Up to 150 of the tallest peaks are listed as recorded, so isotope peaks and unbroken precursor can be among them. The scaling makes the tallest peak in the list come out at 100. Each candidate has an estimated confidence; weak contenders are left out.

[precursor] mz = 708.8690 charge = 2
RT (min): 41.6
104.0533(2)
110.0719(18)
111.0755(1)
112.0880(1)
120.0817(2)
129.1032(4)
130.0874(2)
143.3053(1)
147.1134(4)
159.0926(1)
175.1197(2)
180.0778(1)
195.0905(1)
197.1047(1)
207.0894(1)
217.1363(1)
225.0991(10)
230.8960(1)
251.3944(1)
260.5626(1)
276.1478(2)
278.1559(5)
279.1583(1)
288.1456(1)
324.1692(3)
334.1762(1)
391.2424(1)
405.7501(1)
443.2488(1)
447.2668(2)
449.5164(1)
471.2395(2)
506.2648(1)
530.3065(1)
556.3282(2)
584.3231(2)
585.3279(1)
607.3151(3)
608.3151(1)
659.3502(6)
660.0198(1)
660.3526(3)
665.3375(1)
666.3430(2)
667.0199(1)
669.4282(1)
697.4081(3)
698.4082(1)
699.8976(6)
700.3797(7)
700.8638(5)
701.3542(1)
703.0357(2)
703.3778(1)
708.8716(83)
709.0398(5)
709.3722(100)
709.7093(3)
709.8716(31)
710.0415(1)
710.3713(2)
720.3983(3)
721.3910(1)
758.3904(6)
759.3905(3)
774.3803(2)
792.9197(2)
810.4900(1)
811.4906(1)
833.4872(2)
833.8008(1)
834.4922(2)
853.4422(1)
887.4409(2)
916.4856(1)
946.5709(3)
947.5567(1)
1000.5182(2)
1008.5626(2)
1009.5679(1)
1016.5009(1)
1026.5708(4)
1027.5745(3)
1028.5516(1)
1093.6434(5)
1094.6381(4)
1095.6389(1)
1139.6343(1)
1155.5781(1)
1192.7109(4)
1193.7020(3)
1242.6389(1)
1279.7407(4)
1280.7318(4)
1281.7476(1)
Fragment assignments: y1 175.12 | y4 530.31 | y5 659.35 | y6 774.38 | y8 1016.50 | b6 758.39 | b7 887.44 | b8 1000.52 | y9-17 1155.58 | a2 217.14 | precursor^2 708.87 | imm. R-17 112.09 | imm. F 120.08 | y5+i 660.35 | precursor^2+i 709.37 | precursor^2+2i 709.87 | precursor^2+3i 710.37 | b6+i 759.39
Possible sequences:
- PFRELDELQNR	0.90
Modifications: none; Calculated mass: 1415.7157 Da; Explained intensity: 58%; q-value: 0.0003; Precursor neutral mass: 1415.723 Da; Specificity: one end was not made by the enzyme; Order taken from the database: P1-R3, E4-L5, Q9-N10

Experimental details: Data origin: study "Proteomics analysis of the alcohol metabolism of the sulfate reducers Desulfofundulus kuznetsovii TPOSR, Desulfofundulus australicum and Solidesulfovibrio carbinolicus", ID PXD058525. Sample conditions: material: cells; genotype: wild type; treatment: electron donor: ethanol; dose: 20 mM; medium: sulfate basal medium with cobalt and vitamin B12; time: mid-exponential phase. Proteins were digested with trypsin. Recorded with HCD fragmentation (instrument: Orbitrap Exploris 480).